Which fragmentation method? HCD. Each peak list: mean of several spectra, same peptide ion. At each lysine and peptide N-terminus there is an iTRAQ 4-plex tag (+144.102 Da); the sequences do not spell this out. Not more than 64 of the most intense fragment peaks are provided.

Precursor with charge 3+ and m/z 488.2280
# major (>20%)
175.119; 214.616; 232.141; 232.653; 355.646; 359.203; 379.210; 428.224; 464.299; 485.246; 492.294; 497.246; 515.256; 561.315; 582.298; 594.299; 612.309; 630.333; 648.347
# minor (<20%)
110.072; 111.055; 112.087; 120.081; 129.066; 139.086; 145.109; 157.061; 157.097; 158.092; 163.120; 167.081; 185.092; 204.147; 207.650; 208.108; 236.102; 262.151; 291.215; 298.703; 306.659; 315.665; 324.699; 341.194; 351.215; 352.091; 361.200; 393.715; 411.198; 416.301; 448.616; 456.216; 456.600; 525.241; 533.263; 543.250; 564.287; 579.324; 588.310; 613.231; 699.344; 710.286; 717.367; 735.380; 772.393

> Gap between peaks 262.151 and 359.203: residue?
Observed 97.052, residue mass 97.053, matched to proline (P).

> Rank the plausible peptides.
{"SFISSSPSS(ph)PSR": "highly likely, 95%"}

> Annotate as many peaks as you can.
imm. R-17 at 112.087, imm. F at 120.081, tag ion at 145.109, int. SP-28 at 157.097, y1-17 at 158.092, int. SP-18 at 167.081, y1 at 175.119, int. SP at 185.092, a1 at 204.147, y4-98(2+) at 214.616, b1 at 232.141, y2 at 262.151, y6-98(2+) at 306.659, y3-18 at 341.194, a2 at 351.215, int. PSS(ph) at 352.091, y6(2+) at 355.646, y3 at 359.203, b2-18 at 361.200, b2 at 379.210, y4-98 at 428.224, a3 at 464.299, b3 at 492.294, y5-98 at 515.256, b4-18 at 561.315, b4 at 579.324, y6-98 at 612.309, y5 at 613.231, b5-18 at 648.347, y7-98 at 699.344, y6 at 710.286, b6-18 at 735.380

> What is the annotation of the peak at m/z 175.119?
m/z 175.119: y1, the last residue (R), charge 1+.

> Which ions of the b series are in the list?
b1, b2, b3 and b4.